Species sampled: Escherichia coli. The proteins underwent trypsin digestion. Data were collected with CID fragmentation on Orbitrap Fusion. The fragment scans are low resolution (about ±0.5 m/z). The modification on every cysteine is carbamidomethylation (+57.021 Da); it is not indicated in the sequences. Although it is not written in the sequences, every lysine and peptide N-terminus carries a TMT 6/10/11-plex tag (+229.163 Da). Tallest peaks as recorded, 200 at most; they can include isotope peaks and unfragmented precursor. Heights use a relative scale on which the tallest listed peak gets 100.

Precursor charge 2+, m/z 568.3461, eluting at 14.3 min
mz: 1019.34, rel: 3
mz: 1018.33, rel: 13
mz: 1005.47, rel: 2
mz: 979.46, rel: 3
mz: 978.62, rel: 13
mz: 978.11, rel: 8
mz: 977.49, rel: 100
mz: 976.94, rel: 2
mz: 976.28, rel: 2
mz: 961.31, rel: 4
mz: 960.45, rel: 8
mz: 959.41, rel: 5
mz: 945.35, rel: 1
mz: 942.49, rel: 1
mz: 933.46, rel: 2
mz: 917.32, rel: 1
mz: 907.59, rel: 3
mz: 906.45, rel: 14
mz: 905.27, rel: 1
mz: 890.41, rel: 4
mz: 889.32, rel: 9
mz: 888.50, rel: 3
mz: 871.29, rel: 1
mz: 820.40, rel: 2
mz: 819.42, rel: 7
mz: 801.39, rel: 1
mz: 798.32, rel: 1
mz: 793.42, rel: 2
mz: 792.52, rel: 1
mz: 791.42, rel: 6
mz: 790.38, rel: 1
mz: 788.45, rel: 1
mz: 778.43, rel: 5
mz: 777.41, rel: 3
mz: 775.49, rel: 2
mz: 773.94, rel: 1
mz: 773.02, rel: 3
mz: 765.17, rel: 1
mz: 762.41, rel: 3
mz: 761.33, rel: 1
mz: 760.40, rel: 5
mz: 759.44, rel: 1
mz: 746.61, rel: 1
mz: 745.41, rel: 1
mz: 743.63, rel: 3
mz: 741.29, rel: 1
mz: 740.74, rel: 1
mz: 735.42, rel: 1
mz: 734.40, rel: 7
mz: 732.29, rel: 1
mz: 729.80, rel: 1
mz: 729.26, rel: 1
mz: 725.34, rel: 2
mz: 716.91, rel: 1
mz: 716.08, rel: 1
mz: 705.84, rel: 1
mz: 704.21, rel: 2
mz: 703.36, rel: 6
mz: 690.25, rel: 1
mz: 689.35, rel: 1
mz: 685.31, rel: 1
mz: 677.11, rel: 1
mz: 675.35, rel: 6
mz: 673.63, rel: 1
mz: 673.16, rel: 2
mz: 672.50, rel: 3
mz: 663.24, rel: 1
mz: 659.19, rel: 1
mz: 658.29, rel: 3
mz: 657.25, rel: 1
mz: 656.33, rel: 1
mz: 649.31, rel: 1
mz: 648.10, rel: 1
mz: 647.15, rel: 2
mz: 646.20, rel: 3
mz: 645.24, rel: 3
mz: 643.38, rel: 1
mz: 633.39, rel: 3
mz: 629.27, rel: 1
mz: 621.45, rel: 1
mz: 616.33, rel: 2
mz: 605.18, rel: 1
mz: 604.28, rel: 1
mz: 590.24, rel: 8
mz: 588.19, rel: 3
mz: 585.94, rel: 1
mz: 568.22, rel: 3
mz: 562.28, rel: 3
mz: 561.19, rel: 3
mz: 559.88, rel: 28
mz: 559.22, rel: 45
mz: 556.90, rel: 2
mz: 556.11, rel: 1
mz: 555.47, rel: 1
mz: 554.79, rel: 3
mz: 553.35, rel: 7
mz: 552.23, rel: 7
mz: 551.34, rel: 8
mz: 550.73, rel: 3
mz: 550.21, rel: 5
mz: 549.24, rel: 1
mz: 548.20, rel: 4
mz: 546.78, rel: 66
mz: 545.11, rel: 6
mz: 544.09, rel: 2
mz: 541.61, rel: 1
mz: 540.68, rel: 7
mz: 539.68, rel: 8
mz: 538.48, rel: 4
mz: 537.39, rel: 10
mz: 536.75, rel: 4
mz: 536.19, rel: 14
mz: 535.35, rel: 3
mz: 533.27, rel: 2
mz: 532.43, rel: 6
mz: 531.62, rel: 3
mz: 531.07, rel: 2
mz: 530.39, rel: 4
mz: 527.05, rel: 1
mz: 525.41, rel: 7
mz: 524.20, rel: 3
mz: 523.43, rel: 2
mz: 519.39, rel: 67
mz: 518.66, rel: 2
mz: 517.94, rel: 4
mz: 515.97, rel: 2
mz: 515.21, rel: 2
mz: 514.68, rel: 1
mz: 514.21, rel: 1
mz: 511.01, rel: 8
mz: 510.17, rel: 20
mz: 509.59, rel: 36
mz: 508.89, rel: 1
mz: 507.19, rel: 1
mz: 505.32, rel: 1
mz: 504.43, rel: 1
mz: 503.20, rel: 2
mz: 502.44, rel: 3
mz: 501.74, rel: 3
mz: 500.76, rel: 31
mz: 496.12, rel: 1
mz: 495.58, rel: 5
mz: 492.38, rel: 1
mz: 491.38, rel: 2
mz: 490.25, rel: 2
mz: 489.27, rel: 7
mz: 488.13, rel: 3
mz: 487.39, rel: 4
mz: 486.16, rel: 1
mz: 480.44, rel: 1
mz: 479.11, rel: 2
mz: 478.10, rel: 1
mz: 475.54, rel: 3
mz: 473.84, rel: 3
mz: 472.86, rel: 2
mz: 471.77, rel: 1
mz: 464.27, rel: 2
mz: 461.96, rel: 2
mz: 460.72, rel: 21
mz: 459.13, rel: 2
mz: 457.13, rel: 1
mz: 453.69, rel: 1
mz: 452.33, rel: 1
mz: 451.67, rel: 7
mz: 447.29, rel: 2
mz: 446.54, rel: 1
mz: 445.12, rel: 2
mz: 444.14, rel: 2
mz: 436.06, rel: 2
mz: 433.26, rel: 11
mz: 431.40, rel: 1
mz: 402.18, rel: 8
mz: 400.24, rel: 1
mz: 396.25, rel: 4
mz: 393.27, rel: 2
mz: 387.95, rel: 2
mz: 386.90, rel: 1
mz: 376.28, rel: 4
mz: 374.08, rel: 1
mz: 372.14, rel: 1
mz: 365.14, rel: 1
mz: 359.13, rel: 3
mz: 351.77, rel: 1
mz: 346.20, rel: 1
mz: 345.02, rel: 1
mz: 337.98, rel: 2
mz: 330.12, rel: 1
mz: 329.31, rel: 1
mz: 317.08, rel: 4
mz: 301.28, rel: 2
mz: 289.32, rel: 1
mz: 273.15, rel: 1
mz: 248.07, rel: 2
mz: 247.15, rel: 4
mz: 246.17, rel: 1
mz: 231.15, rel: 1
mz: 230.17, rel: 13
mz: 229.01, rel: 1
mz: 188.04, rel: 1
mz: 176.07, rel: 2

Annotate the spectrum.
317.08 [b1], 376.28 [y1], 433.26 [y2 or a3], 559.22 [p-H2O 2+], 590.24 [b4], 703.36 [b5], 704.21 [b5 13C], 760.40 [b6], 761.33 [b6 13C], 762.41 [y5], 819.42 [y6], 820.40 [y6 13C]

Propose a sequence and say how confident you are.
SGSELGK
Certainty: 95%

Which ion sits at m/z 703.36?
m/z 703.36: b5, the first 5 residues (SGSEL), charge 1+.

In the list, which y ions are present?
y1, y5 and y6.

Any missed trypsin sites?
Count: 0.